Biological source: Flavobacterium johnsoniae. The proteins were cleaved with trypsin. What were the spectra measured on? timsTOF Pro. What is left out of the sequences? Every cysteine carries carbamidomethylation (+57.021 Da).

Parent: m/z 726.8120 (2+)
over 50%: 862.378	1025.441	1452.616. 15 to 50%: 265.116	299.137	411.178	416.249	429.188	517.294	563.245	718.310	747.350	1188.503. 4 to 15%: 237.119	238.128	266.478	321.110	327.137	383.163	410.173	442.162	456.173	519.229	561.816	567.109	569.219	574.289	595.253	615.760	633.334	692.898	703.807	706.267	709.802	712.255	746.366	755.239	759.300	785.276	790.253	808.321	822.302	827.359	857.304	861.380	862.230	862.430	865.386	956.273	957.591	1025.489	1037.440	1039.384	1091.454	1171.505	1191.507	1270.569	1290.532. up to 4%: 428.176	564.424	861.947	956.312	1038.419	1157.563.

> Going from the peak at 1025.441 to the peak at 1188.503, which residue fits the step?
The separation is 163.062, consistent with tyrosine (Y) at residue mass 163.063.

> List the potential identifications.
YTYYDDN[Deamidated]TPATK, 98%

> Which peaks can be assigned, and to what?
| m/z | ion |
|---|---|
| 416.249 | y_4 |
| 517.294 | y_5 |
| 747.350 | y_7 |
| 862.378 | y_8 |
| 1025.441 | y_9 |
| 1188.503 | y_10 |
| 265.116 | b_2 |
| 428.176 | b_3 |
| 706.267 | b_5 |
| 410.173 | b_3-H2O |
| 237.119 | a_2 |
| 1452.616 | prec |
| 442.162 | int(YYD) |